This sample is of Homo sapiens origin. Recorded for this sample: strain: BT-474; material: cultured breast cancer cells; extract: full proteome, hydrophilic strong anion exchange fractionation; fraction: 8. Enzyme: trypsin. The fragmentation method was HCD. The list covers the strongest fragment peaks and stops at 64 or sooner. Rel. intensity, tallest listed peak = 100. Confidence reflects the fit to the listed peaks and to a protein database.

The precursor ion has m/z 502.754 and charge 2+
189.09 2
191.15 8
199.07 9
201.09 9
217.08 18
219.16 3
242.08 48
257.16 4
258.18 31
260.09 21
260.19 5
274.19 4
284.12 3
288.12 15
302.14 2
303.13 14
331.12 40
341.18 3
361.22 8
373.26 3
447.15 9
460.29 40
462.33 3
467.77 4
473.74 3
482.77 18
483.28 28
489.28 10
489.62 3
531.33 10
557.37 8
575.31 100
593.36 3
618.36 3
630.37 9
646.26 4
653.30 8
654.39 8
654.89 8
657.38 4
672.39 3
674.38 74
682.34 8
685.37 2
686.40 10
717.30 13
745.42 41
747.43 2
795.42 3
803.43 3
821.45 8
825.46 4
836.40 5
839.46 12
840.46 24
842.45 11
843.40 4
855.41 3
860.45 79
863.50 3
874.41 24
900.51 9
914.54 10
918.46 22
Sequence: (+43.01)-TDAVDSVVR - 0.99
Elemental formula: C40H69N13O17
Calculated monoisotopic mass: 1003.4934 Da
Intensity explained: 52%
Protein: Staphylococcal nuclease domain-containing protein 1 (SND1, Q7KZF4)
Position in protein: 811-819
Neutral mass: 1003.493 Da
Order not fixed by the main ion series: V8-R9
Marked peaks:
242.08	b2-H2O
257.16	y2-NH3
260.09	b2
274.19	y2
284.12	VDS-H2O internal
302.14	VDS internal
303.13	a3
331.12	b3
373.26	y3
460.29	y4
575.31	y5
674.38	y6
745.42	y7
860.45	y8